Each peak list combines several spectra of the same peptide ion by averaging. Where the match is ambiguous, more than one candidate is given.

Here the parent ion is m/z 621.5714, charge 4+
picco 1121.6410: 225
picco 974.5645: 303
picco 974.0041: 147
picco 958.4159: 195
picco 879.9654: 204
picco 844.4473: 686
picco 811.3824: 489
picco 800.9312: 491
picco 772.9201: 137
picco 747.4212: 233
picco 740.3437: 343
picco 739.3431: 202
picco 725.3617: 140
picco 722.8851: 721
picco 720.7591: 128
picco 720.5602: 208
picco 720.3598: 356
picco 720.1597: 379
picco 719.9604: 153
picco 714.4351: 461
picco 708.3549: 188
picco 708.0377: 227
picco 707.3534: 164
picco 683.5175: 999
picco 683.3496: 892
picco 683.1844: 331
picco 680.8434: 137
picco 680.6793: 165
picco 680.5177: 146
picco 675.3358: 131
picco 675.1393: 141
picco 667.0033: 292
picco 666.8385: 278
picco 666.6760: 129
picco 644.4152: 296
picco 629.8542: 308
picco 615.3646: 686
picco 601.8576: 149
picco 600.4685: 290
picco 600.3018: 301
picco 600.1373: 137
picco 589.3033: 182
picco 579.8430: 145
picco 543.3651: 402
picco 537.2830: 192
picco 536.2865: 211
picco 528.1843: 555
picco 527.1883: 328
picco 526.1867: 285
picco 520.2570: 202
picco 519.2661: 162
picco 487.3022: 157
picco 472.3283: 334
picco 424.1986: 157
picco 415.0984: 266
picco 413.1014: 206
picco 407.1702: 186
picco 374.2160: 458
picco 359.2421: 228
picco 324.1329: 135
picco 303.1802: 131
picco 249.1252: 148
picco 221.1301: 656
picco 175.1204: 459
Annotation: 175.12 is y1+, 359.24 is y3+, 472.33 is y4+, 543.37 is y5+, 644.42 is y6+, 974.56 is y9+, 1121.64 is y10+, 629.85 is y11++, 722.89 is y13++, 800.93 is y15++, 844.45 is y16++, 879.97 is y17++, 974.00 is y19++, 424.20 is b4+, 537.28 is b5+, 725.36 is b7+, 407.17 is b4-NH3+, 519.27 is b5-H2O+, 707.35 is b7-H2O+, 324.13 is GEH internal
Peptide: QSHAISTASGVGEHFSDKTALIAR (99%)
PTMs: none
Chemical formula: C106H171N33O36
Calculated mass: 2482.2564 Da
Cleavages seen: 14 of 23

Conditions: The biological material was derived from Escherichia coli. These are HCD spectra.